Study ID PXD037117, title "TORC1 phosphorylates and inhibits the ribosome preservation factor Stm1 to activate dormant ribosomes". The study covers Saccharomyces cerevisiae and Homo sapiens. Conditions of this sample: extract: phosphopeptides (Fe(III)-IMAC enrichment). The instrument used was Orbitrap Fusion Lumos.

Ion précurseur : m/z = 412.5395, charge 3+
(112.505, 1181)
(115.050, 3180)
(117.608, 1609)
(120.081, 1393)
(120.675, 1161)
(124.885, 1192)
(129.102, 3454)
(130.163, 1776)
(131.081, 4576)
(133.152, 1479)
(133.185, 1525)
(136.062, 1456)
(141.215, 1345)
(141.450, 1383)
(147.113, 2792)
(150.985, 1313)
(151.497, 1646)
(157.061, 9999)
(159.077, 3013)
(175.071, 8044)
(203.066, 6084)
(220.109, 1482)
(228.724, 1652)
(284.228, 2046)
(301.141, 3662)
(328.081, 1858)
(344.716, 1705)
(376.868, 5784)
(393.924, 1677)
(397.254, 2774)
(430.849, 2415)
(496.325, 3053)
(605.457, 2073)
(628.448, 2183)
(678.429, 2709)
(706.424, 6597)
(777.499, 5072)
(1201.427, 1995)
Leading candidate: SDSAVS[Phospho]IVHLK 0.98
Modifications: phosphorylation on S6
Matched intensity: 31%
Bond coverage: 4 of 10
Neutral mass: 1234.597 Da
What each peak is:
y1 +K	147.113
y3 +HL	397.254
y4 +V	496.325
b2 +SD	203.066
y1-H2O	129.102
y6-H3PO4	678.429
y7-H3PO4	777.499
a2	175.071